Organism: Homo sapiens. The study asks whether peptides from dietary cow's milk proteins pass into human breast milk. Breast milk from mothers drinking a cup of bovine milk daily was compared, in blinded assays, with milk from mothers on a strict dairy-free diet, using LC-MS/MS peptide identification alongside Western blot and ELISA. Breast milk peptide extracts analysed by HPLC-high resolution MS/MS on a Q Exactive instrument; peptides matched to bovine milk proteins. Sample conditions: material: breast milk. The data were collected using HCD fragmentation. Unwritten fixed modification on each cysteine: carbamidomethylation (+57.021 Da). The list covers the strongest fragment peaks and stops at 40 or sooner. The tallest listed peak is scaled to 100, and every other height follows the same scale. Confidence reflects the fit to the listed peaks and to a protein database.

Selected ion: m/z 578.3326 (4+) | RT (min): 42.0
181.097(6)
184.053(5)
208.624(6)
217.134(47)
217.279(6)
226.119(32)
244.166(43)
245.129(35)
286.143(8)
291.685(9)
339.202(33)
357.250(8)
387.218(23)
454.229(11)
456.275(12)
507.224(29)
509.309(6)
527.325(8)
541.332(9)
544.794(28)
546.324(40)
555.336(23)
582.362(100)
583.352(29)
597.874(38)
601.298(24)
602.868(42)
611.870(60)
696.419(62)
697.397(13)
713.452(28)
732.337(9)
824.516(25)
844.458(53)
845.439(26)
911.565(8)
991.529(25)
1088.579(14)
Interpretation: RVMPVLKSPTIPFFDPQIPK
How sure: confident, 99%
Modified residues: none
Chemical formula: C110H176N26O26S
Theoretical neutral mass: 2309.2970 Da
Intensity explained: 80%
Residues whose order the peaks leave open: R1-M3, P4-L6, P9-T10, P16-Q17, P19-K20
Peak identities: 244.166 [y2], 357.250 [y3], 582.362 [y5], 291.685 [y5²⁺], 697.397 [y6], 844.458 [y7], 991.529 [y8], 1088.579 [y9], 544.794 [y9²⁺], 387.218 [b3], 696.419 [b6], 824.516 [b7], 456.275 [b8²⁺], 555.336 [b10²⁺], 611.870 [b11²⁺], 546.324 [b10-H2O²⁺], 602.868 [b11-H2O²⁺], 217.134 [internal PF-CO], 226.119 [internal PQ], 245.129 [internal PF], 286.143 [internal SPT], 339.202 [internal PQI], 454.229 [internal DPQI], 507.224 [internal PFFD], 732.337 [internal PFFDPQ]